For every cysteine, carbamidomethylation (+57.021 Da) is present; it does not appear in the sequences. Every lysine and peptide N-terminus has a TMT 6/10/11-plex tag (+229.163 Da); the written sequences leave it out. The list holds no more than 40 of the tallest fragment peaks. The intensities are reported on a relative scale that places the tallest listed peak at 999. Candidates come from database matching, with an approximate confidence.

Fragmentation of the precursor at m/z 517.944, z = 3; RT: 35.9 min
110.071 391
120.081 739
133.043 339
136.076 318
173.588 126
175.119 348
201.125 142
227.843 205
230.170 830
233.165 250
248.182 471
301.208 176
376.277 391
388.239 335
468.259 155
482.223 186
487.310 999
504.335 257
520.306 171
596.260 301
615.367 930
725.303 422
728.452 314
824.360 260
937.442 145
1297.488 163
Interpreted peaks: 175.12: y(1) | 482.22: y(3) | 596.26: y(4) | 725.30: y(5) | 388.24: b(2) | 487.31: b(3) | 615.37: b(4) | 728.45: b(5) | 120.08: immonium F | 133.04: immonium C(cam) | 230.17: intact tag
Putative IDs:
1. SAVQLVENFCR, almost certain, 98%
Molecular formula: C64[13C]4H111N18[15N]O20S | Matched intensity: 61% | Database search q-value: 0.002 | Protein: Prothrombin (F2, P00734) | Residues: 253-263 | Peptide ends: one end was not made by the enzyme | Residues the ladder does not order: S1-A2, F9-C10

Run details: Source species: Homo sapiens. Recorded for this sample: material: vitreous humor. Proteins were digested with trypsin. MS instrument: Orbitrap Exploris 480 | fragmentation: HCD.